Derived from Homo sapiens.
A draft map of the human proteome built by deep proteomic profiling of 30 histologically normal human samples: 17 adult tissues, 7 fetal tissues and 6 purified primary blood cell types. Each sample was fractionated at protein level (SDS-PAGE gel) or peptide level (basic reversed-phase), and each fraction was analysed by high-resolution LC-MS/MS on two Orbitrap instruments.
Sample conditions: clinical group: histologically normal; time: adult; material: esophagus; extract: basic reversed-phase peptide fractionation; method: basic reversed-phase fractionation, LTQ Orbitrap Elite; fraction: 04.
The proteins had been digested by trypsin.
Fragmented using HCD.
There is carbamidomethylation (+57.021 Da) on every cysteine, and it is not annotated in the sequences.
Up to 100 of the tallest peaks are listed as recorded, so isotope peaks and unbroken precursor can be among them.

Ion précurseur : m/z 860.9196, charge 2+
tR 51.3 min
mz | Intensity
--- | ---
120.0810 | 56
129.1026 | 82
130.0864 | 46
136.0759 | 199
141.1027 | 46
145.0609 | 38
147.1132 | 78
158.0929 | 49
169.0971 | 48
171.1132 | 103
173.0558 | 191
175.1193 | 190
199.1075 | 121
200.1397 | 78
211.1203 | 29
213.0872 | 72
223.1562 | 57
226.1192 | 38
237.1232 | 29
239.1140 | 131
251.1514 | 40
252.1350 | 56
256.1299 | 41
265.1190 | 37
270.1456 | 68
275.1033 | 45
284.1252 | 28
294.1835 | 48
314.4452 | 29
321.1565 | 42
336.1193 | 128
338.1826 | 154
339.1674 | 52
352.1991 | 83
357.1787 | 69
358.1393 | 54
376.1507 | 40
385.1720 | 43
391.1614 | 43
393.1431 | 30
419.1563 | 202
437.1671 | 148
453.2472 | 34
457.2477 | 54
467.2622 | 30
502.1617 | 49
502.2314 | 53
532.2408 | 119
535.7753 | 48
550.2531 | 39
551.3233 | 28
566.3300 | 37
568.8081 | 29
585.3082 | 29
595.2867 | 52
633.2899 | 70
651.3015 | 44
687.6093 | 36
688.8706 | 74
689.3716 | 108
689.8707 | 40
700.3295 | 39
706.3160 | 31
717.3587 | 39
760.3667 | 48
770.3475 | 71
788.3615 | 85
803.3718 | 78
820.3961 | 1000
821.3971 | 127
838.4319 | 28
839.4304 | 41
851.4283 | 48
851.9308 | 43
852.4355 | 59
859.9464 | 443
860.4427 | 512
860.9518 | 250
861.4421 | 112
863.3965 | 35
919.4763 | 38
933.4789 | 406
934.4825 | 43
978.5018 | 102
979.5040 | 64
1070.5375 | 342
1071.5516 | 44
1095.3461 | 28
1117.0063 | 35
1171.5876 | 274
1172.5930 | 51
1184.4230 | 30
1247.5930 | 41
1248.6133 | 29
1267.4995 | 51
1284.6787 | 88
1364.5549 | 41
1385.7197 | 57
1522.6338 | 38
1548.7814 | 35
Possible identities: {"[Carbamyl]-EYTLTHLPQGAEYR": 0.99}
Modified residues: carbamylation on the N-terminus; Formula: C76H113N21O25; Precursor error: +1.7 ppm; Matched intensity: 54%; Bonds covered: 10 of 13; Protein's organism: Homo sapiens; Residues whose order the peaks leave open: P8-Q9, G10-E12
Fragment matches: 820.3961 y7; 933.4789 y8; 1070.5375 y9; 1171.5876 y10; 419.1563 b3-18; 136.0759 imm Y; 173.0558 b1; 175.1193 y1; 338.1826 y2; 437.1671 b3; 239.1140 int. TH; 336.1193 b2; 821.3971 y7 13C; 532.2408 b4-18; 1284.6787 y11; 788.3615 b6; 352.1991 int. LTH; 803.3718 y7-17; 770.3475 b6-18; 633.2899 b5-18; 1385.7197 y12; 223.1562 int. HL-28; 595.2867 y5; 1172.5930 y10 13C; 158.0929 y1-17; 535.7753 y9^2+; 760.3667 a6; 651.3015 b5; 934.4825 y8 13C; 321.1565 y2-17; 251.1514 int. HL; 550.2531 b4; 226.1192 int. PQ; 145.0609 a1; 265.1190 int. YT; 1548.7814 y13; 453.2472 int. TLTH; 706.3160 y6-17; 237.1232 int. YT-28; 211.1203 int. TH-28